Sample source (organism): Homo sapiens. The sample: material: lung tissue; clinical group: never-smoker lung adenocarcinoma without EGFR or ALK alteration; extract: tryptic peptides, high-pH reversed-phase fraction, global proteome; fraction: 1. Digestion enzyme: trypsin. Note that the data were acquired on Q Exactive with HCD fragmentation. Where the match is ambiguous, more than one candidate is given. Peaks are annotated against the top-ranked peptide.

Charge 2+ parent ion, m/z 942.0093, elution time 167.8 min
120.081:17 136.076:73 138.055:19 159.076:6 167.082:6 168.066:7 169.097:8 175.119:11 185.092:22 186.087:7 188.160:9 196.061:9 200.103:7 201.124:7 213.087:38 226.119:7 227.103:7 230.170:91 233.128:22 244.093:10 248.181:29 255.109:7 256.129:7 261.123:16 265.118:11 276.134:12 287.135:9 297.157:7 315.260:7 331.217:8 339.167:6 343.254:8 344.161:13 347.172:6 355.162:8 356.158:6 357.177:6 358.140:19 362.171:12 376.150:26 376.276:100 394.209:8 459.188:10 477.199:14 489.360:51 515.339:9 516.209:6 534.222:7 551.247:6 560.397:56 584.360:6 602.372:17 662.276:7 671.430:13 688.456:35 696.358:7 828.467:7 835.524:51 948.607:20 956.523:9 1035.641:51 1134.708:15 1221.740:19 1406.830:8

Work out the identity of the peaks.
376.276 is y1, 489.360 is y2, 560.397 is y3, 688.456 is y4, 835.524 is y5, 948.607 is y6, 1035.641 is y7, 1134.708 is y8, 1221.740 is y9, 1406.830 is y11, 213.087 is b2, 376.150 is b3, 477.199 is b4, 534.222 is b5, 662.276 is b6, 671.430 is y4-NH3, 602.372 is y9-H2O^2, 358.140 is b3-H2O, 459.188 is b4-H2O, 516.209 is b5-H2O, 185.092 is a2, 159.076 is int TG, 186.087 is int GQ, 200.103 is int QA, 201.124 is int SL, 233.128 is int PY-CO, 261.123 is int PY, 265.118 is int YT, 276.134 is int FQ, 287.135 is int TGQ, 344.161 is int PYT-H2O, 347.172 is int FQA, 362.171 is int PYT, 120.081 is imm F, 136.076 is imm Y, 230.170 is intact tag

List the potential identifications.
#1 DPYTGQSVSLFQALK[+229.1629], 0.99

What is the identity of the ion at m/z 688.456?
m/z 688.456: y4, the last 4 residues (QALK), charge 1+.

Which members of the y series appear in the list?
y1, y2, y3, y4, y5, y6, y7, y8, y9 and y11.

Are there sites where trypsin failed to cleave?
Count: 0.